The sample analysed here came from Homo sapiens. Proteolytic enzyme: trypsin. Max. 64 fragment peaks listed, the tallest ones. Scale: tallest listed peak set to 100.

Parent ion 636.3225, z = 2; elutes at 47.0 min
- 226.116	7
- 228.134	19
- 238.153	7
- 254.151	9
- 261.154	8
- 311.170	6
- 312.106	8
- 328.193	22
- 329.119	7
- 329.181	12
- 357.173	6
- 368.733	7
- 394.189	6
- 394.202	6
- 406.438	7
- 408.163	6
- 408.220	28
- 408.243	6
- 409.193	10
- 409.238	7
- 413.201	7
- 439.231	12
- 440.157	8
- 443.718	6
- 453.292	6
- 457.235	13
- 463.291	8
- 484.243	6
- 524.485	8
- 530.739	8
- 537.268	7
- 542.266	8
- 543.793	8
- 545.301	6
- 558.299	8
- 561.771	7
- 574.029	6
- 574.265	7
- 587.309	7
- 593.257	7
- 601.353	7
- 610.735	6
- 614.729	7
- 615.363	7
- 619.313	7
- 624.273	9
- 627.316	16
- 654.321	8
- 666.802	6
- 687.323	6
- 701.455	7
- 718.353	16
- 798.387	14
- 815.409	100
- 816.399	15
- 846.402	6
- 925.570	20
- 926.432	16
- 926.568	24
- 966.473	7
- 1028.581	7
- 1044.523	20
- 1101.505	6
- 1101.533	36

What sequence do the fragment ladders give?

Precursor: m/z 636.3225; charge: 2+; neutral mass: 1270.630 Da.

Beginning at water plus a proton (19.018), read the y ions from the C-terminus:
y2 261.154: +242.136 = maybe E + L/I, or K + N; order not shown
y3 408.220: +147.066 = F
y5 718.353: +310.133 = maybe F + Y; order not shown
y6 815.409: +97.056 = P
y8 1044.523: +229.114 = maybe Q + T; order not shown
y9 1101.533: +57.010 = G
The last y ion falls 170.10 short of MH+, which corresponds to L/I with the terminal +57.02

In the b series, reading runs from the N-terminus and begins at a proton (1.007):
b2 228.134: +227.127 = maybe A + R, or L/I + N, or Q + V; order not shown
b3 329.181: +101.047 = T
b4 457.235: +128.054 = Q

Putting the steps together: [Carbamidomethyl]-LGTQP[310.133 Da]F[242.136 Da]. This is not a full sequence. L is written for L/I.

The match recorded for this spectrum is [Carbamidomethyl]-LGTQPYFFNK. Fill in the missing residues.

YF weighs 310.132, for the gap of 310.133.
NK weighs 242.138, for the gap of 242.136.
Its calculated mass is 1270.635 Da, and the precursor gives 1270.630.

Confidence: 0.90
Assignments: {"int. QP": 226.116, "b2": 228.134, "y2": 261.154, "b3-H2O": 311.170, "b3": 329.181, "y3": 408.220, "b4-H2O": 439.231, "b4": 457.235, "b5-NH3": 537.268, "y9-H2O^2+": 542.266, "precursor-H2O^2+": 627.316, "y5": 718.353, "y6-NH3": 798.387, "y6": 815.409, "b7-H2O": 846.402, "y7-NH3": 926.432, "y8": 1044.523, "y9": 1101.533}